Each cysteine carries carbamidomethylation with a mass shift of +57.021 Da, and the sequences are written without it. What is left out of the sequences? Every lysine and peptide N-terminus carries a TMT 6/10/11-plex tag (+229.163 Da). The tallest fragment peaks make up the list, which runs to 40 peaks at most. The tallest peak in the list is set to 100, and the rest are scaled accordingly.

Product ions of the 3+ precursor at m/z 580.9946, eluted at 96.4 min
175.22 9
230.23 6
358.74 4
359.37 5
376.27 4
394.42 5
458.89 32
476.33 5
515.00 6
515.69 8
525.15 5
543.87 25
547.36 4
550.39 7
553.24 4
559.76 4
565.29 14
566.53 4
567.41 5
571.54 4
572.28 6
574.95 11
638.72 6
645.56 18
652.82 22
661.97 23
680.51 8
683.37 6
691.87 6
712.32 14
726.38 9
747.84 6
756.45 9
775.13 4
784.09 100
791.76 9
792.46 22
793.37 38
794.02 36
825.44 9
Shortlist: {"EKAEIGAFFDR": "99%"}
Modifications: only the fixed ones; Molecular formula: C74[13C]8H127N17[15N]2O22; Matched intensity: 45%; Source protein: DExH-box ATP-dependent RNA helicase DExH11 (PAPYR_3810, A0ABQ8UNQ2); Position in protein: 751-761; Organism: Paratrimastix pyriformis; Observed mass: 1739.962 Da
Peak annotations:
175.22 y1
358.74 b2(2+)
394.42 b3(2+)
458.89 b4(2+)
543.87 b6(2+)
652.82 b8(2+)
691.87 y10(2+)
712.32 y6
726.38 b9(2+)
784.09 b10(2+)
825.44 y7

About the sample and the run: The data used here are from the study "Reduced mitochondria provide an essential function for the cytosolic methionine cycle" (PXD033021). Sample source (organism): Paratrimastix pyriformis. Sample conditions: material: cells; tmt channels: differential centrifugation subcellular fractions (LOPIT). The peptides result from digestion with trypsin. Precursors were fragmented using CID; instrument: Orbitrap Fusion. Fragment tolerance: 0.5 m/z.